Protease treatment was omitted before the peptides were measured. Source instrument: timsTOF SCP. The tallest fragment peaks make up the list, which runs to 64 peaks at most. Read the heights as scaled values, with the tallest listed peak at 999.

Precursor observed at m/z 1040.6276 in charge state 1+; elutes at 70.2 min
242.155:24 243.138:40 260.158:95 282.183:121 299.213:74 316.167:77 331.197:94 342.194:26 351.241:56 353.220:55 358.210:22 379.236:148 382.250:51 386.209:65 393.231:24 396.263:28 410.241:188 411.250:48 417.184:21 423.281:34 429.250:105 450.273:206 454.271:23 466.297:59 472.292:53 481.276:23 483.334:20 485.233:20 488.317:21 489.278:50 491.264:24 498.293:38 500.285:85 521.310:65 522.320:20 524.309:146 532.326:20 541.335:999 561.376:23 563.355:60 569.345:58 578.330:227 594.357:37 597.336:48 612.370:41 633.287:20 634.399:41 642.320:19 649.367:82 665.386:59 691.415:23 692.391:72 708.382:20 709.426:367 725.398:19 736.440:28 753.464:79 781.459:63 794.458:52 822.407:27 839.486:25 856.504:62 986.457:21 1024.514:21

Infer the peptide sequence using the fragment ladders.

Precursor m/z = 1040.6276, charge = 1+, neutral mass = 1039.620 Da.

y series, reading in from the C-terminus, initial value water plus a proton (19.018):
y2 260.158: +241.140 = tentatively L/I + Q, order unknown
y3 331.197: +71.039 = A
y5 541.335: +210.138 = tentatively L/I + P, order unknown
y6 612.370: +71.035 = A
y7 709.426: +97.056 = P
y8 856.504: +147.078 = F
Taking the last y ion from MH+ leaves 184.12 = tentatively A + L/I, order unknown

b-ion series, N-terminus onward, starting at 1.007 (a proton):
b ion 429.250: +428.243 = a gap of unknown composition
b ion 500.285: +71.035 = A
b ion 597.336: +97.051 = P
b ion 781.459: +184.123 = tentatively A + L/I, order unknown
(MH+ - H2O) less the final b ion: 241.16 = tentatively L/I + Q, order unknown

b 597.336 plus y 331.197 differs from the neutral mass plus two protons by 113.10 = L/I

Sequence with mass gaps: (184.12 Da)FPAPLA(241.140 Da). Leu and Ile weigh the same, so both are written L.

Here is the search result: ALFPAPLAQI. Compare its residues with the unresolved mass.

- AL: calculated 184.121, observed 184.12
- QI: calculated 241.143, observed 241.140
Its calculated mass is 1039.607 Da, and the precursor gives 1039.620.

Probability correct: 99%
Fragment ions:
260.158: y2
331.197: y3
541.335: y5
612.370: y6
709.426: y7
856.504: y8
429.250: b4
500.285: b5
597.336: b6
781.459: b8
524.309: y5-NH3
472.292: a5
569.345: a6
753.464: a8
282.183: internal APL
316.167: internal FPA
353.220: internal APLA
358.210: internal LFP
379.236: internal PAPL
410.241: internal PLAQ
450.273: internal PAPLA
578.330: internal PAPLAQ
411.250: internal PLAQ isotope